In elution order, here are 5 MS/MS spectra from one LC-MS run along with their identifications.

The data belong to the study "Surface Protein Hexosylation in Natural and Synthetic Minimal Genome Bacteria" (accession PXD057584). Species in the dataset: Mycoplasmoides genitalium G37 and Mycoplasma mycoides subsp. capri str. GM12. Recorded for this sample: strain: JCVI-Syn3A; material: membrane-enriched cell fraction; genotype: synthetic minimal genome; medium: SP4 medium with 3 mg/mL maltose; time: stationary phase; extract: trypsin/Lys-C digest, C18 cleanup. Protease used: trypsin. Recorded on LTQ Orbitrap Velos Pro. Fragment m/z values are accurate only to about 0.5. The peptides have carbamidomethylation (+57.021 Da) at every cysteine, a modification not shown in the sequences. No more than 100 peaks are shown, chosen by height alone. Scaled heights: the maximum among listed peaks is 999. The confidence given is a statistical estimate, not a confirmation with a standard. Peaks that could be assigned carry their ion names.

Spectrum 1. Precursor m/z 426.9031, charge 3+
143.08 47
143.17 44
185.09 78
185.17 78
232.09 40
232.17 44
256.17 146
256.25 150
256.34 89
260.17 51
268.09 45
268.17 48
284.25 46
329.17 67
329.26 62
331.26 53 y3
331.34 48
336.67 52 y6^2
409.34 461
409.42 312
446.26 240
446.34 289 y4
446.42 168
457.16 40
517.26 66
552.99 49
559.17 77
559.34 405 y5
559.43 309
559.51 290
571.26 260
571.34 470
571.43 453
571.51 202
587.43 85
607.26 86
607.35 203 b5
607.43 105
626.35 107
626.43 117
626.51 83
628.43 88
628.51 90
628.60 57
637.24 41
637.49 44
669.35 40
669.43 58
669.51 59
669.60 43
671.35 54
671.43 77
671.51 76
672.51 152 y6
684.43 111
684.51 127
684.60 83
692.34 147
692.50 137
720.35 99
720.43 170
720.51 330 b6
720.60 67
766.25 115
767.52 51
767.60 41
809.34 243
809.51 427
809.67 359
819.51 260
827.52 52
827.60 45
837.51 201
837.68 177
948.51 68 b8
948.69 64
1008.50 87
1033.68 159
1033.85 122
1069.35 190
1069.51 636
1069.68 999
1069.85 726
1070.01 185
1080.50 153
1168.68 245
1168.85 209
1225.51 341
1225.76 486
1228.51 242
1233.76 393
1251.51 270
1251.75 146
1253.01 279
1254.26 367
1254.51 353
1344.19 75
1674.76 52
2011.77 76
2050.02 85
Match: YKEGEIIDIAK
ID confidence: 0.90

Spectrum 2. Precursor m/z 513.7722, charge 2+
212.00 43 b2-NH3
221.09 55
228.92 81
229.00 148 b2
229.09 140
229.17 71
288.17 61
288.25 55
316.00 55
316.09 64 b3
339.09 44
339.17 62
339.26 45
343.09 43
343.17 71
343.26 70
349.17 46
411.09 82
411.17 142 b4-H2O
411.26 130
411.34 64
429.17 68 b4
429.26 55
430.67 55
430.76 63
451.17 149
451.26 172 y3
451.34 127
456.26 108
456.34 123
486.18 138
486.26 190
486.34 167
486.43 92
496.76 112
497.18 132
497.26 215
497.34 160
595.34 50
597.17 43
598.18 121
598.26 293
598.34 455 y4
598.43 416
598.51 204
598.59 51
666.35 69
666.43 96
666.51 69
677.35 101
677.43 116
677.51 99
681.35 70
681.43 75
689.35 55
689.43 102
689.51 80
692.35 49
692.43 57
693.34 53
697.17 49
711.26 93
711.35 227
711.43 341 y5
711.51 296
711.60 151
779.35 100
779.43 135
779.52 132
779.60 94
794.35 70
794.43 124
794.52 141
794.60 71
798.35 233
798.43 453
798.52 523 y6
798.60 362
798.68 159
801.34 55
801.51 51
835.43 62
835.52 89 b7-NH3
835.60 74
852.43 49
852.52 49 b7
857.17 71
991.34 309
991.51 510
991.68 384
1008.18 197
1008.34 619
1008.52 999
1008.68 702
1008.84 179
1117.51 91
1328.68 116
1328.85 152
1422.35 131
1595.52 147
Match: NNSLFYIR
ID confidence: 0.90

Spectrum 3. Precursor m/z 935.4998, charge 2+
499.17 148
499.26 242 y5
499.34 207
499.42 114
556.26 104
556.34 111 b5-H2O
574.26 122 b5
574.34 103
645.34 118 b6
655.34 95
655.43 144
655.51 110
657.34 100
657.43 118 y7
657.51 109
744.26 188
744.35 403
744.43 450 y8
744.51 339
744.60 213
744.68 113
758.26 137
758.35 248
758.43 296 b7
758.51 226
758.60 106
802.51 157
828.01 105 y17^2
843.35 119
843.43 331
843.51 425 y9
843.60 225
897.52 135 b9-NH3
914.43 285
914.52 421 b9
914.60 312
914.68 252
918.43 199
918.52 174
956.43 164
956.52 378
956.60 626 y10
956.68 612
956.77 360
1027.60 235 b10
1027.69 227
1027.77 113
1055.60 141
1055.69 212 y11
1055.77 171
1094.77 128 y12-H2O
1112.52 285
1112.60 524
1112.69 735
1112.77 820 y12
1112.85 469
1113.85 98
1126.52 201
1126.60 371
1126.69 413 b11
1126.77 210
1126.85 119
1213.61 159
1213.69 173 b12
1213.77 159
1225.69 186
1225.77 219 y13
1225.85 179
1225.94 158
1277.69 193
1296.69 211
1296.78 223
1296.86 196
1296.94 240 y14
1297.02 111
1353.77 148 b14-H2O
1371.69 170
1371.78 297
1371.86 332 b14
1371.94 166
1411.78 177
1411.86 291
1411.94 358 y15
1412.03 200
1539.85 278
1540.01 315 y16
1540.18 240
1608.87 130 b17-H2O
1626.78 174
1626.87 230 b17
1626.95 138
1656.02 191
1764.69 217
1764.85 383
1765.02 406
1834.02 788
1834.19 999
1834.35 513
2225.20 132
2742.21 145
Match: NTDKDALGVLVSGTPGTPK
ID confidence: 0.99

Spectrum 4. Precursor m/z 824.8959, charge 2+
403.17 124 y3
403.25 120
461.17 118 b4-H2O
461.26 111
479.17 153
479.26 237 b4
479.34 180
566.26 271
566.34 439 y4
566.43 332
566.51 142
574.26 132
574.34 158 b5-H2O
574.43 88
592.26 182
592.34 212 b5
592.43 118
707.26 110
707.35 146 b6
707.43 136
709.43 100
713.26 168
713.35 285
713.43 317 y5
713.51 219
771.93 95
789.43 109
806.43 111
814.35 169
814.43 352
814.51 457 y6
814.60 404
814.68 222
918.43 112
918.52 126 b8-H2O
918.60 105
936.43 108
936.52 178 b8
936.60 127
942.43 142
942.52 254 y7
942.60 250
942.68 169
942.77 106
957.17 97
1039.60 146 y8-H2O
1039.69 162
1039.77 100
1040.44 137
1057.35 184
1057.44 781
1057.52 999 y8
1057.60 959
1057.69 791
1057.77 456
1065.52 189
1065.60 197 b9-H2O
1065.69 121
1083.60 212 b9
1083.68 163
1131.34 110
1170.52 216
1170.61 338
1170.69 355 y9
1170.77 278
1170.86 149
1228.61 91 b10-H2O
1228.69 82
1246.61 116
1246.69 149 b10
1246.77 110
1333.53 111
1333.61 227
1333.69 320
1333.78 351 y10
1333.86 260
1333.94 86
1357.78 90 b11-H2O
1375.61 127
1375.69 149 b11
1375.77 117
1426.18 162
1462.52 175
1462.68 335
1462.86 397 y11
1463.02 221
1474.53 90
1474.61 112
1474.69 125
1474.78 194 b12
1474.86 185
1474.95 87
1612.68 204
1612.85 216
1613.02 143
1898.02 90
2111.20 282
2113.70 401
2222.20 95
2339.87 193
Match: SVEYIDQTFYEVR
ID confidence: 0.99

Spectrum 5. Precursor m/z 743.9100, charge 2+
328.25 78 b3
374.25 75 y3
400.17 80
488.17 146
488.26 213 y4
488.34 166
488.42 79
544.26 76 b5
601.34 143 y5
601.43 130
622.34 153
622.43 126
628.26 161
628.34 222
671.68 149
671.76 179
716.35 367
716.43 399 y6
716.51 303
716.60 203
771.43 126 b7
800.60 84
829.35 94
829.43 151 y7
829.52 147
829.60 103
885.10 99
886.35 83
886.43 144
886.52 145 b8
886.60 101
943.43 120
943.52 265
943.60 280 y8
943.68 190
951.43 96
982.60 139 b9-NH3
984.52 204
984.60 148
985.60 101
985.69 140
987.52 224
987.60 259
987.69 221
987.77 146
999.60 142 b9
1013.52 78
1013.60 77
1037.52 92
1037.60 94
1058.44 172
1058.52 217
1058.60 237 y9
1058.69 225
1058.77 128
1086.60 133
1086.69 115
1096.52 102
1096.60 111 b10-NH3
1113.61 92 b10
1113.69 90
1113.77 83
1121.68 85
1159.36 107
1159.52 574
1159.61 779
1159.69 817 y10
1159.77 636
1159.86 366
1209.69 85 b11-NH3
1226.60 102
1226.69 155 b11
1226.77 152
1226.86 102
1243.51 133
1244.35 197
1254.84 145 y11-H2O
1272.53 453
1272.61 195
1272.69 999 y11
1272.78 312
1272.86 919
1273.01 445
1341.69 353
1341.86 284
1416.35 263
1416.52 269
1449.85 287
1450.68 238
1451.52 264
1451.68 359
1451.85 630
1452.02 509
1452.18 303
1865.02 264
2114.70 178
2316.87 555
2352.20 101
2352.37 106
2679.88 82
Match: TLITDNLDLNLNK
ID confidence: 0.99